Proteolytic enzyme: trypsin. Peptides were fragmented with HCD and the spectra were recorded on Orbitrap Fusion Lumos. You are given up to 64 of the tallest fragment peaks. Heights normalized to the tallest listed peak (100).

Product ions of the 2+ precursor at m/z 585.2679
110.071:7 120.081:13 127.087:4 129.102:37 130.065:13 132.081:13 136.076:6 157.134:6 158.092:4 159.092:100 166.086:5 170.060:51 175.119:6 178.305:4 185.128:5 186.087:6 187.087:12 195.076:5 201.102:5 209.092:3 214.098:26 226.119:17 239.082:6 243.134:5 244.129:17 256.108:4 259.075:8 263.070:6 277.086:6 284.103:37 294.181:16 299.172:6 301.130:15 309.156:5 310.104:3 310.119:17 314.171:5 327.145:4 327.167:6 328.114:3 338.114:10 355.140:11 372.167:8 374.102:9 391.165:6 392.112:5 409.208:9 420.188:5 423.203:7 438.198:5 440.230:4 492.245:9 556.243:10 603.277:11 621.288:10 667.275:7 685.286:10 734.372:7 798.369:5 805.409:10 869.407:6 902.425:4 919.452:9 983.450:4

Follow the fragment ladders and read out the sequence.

Precursor m/z 585.2679 at 2+ works out to 1168.521 Da neutral mass.

y series, C-terminal residue first, counted from water plus a proton (19.018):
y1 166.086: +147.068 = F
y2 294.181: +128.095 = K
y3 409.208: +115.027 = D
y4 556.243: +147.035 = M(+15.99)
y5 685.286: +129.043 = E
y6 798.369: +113.083 = L/I
y7 869.407: +71.038 = A
y8 983.450: +114.043 = N
Mass difference, last y ion to MH+: 186.08 = W

b series read N-terminus first; origin at a proton (1.007):
b2 301.130: +300.123 = a mass that would fit H + Y, or N + W
b3 372.167: +71.037 = A

This spectrum was matched to WNAIEM(+15.99)DKF, which has a computed mass of 1168.522 Da. The masses do not tell L from I, so that choice is not read from the ladders.

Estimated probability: 99%
Fragment annotation:
166.09	y1 +F
294.18	y2 +K
409.21	y3 +D
556.24	y4 +M(+15.99)
685.29	y5 +E
798.37	y6 +I
869.41	y7 +A
983.45	y8 +N
301.13	b2 +WN
372.17	b3 +A
492.25	y4-CH4SO
621.29	y5-CH4SO
667.28	y5-H2O
734.37	y6-CH4SO
805.41	y7-CH4SO
919.45	y8-CH4SO
284.10	b2-NH3
355.14	b3-NH3
299.17	NAI internal
314.17	AIE internal
374.10	EM(+15.99)D-H2O internal
391.17	M(+15.99)DK internal
392.11	EM(+15.99)D internal
120.08	immonium F
159.09	immonium W